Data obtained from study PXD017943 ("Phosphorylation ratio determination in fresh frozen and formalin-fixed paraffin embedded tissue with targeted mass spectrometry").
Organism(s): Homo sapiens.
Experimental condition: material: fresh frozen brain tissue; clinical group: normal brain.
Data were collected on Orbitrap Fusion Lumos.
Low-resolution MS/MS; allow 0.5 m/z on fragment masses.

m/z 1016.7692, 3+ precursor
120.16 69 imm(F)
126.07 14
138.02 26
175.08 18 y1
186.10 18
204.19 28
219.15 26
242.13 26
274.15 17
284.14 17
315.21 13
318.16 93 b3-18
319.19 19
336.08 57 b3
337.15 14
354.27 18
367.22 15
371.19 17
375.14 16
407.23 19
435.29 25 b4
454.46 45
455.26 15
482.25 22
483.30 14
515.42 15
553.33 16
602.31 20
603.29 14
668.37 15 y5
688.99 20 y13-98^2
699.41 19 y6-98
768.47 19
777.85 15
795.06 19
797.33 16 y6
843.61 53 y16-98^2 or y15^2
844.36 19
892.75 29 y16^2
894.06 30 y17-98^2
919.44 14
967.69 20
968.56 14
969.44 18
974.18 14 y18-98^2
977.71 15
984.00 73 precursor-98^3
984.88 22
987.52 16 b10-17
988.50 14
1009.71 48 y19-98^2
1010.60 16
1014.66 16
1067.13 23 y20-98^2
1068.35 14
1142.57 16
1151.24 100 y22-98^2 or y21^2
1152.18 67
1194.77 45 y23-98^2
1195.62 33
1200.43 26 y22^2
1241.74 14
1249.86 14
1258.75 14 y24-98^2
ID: STFVQSPADAC[+57.0215]TPPDTSSASEDEGS[+79.9663]LRR
Match probability: 45%
Runners-up: STFVQSPADAC[+57.0215]TPPDTSSAS[+79.9663]EDEGSLRR (15%); STFVQSPADAC[+57.0215]TPPDTS[+79.9663]SASEDEGSLRR (15%); STFVQSPADAC[+57.0215]TPPDTSS[+79.9663]ASEDEGSLRR (10%)
The peaks do not settle the modification site.
Neutral mass: 3047.286 Da